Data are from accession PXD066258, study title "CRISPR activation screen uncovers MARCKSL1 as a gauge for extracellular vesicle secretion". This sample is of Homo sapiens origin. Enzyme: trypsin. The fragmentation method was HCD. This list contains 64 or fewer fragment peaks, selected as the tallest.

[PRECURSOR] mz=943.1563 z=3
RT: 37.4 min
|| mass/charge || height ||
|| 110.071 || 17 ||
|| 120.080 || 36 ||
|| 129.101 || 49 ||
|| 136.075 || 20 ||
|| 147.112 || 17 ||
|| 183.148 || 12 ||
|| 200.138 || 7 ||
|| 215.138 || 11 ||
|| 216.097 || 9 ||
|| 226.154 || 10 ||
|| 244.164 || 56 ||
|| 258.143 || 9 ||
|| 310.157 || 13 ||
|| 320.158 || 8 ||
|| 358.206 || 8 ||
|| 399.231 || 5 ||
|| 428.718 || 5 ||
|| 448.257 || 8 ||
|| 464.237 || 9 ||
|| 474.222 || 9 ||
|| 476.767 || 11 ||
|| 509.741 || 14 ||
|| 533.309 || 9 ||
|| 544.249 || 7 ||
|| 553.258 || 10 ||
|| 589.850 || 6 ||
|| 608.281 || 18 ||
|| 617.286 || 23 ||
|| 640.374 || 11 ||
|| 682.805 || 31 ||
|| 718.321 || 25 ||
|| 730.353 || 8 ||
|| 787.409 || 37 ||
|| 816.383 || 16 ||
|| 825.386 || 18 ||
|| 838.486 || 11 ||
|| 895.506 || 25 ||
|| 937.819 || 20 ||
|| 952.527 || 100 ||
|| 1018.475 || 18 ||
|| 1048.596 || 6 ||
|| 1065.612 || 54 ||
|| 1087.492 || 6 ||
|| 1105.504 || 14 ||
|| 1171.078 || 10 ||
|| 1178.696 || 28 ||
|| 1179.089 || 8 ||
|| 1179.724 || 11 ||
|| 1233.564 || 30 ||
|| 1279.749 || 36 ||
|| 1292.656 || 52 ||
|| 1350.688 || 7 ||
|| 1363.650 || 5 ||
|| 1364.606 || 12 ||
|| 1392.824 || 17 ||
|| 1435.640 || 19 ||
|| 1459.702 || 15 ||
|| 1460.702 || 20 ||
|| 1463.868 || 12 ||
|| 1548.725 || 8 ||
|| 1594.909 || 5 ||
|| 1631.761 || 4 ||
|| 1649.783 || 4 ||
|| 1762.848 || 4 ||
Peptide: RLEMTGVC(cam)ASQMALTLLGGPNRLNPK (99%)
Monoisotopic mass: 2826.4667 Da
Error: -6.9 ppm
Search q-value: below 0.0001
Protein's organism: Homo sapiens
Measured neutral mass: 2826.447 Da
Order not fixed by the main ion series: R1-E3, M4-V7, P20-R22
Peak annotations:
952.527: y9
244.164: y2
1065.612: y10
1292.656: b24^2+
129.101: y1-H2O
787.409: b7
1279.749: y12
682.805: b12^2+
1233.564: b11
1178.696: y11
718.321: b13^2+
895.506: y8
617.286: b11^2+
1435.640: b13
1018.475: b9
608.281: b11-H2O^2+
825.386: b15^2+
147.112: y1
1392.824: y13
816.383: b15-H2O^2+
1105.504: b10
509.741: b9^2+
1463.868: y14
1364.606: b12
476.767: y9^2+
215.138: int(LT)
838.486: y7
640.374: y12^2+
553.258: b10^2+
226.154: y2-H2O
474.222: b8^2+
533.309: y10^2+
258.143: int(TGV)
216.097: int(SQ)
1548.725: b14
358.206: y3
1179.089: b22^2+
448.257: y8^2+
544.249: b10-H2O^2+
589.850: y11^2+
1087.492: b10-H2O
399.231: b3
1594.909: y15
1762.848: b16
1631.761: b15-H2O
1649.783: b15